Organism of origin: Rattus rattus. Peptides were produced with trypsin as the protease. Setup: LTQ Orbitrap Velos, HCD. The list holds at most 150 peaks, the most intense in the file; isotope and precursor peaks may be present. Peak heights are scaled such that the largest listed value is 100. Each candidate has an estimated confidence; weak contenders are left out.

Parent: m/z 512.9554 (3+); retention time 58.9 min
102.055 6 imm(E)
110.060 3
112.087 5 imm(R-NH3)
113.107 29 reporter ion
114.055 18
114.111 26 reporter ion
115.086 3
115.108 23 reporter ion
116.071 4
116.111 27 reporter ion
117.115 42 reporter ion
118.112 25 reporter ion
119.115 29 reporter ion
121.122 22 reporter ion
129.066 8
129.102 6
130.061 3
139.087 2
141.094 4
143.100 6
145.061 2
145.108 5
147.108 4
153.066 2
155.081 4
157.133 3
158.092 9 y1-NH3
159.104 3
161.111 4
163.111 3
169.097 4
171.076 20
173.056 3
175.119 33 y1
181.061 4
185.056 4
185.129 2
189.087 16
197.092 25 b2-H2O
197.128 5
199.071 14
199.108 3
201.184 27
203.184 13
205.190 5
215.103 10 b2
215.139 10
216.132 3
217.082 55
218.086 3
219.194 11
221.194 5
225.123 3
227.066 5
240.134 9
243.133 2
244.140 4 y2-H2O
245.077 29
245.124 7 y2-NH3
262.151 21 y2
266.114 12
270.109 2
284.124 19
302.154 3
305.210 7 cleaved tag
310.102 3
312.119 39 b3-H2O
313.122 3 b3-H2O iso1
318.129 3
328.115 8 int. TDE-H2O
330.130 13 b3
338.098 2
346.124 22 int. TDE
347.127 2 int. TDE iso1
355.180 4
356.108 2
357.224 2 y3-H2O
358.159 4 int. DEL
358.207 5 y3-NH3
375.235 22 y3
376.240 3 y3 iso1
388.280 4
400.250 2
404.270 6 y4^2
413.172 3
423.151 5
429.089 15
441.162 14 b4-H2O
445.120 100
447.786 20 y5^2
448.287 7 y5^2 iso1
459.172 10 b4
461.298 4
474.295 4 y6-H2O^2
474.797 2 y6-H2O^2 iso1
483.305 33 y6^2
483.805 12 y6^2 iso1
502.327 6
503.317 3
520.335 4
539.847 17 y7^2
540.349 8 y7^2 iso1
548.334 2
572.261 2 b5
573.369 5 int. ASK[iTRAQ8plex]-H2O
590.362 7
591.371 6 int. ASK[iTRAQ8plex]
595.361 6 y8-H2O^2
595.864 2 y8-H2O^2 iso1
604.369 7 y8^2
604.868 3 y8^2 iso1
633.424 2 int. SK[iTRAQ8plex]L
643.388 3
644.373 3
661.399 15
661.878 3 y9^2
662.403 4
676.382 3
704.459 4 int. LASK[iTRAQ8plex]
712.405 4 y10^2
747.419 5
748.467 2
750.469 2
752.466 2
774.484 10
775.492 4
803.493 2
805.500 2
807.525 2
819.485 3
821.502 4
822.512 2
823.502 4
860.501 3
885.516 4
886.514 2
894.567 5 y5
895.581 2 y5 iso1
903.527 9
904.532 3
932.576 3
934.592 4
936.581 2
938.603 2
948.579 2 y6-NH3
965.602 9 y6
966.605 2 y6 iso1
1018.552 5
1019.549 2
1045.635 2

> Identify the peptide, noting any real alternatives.
[Acetyl]-ATDELASK[iTRAQ8plex]LSR (99%)

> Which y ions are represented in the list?
y1, y2, y3, y4, y5, y6, y7, y8, y9 and y10.

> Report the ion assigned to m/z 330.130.
m/z 330.130, ion b3, the first 3 residues (ATD), charge 1+.

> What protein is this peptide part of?
EF-hand domain-containing protein D2 (Efhd2, Q4FZY0, Rattus norvegicus), residues 2 to 12.

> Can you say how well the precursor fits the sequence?
By calculation the m/z is 512.9560, which means an error of -1.2 ppm.